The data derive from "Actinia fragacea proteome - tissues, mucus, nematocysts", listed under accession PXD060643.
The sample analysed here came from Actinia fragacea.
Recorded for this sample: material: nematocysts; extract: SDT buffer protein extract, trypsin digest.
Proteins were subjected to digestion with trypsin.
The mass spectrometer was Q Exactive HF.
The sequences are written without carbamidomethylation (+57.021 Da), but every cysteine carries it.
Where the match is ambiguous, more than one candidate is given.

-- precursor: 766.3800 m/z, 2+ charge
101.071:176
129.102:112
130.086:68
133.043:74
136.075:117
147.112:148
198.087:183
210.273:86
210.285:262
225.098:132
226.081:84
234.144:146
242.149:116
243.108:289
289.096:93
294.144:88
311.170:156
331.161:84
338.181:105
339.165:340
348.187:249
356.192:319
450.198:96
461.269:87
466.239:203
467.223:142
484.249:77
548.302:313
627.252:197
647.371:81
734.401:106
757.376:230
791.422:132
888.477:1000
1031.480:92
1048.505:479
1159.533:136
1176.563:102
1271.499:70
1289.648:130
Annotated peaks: 101.07: a1+, 129.10: y1-H2O+, 130.09: y1-NH3+, 133.04: imm(C(cam)), 147.11: y1+, 225.10: b2-H2O+, 226.08: b2-NH3+, 234.14: y2+, 242.15: internal LQ, 243.11: b2+, 289.10: internal QC, 331.16: y3-NH3+, 338.18: b3-H2O+, 339.17: b3-NH3+, 348.19: y3+, 356.19: b3+, 461.27: y4+, 466.24: b4-H2O+, 467.22: b4-NH3+, 484.25: b4+, 548.30: y5+, 627.25: b5-NH3+, 647.37: y6+, 734.40: y7+, 757.38: precursor-H2O++, 791.42: y8+, 888.48: y9+, 1031.48: y10-NH3+, 1048.51: y10+, 1159.53: y11-NH3+, 1176.56: y11+, 1289.65: y12+
Peptide candidates:
1. QNLQCPGSVSINSK, 0.99
PTMs: only the fixed ones; Cleavages seen: 12 of 13; Precursor neutral mass: 1530.745 Da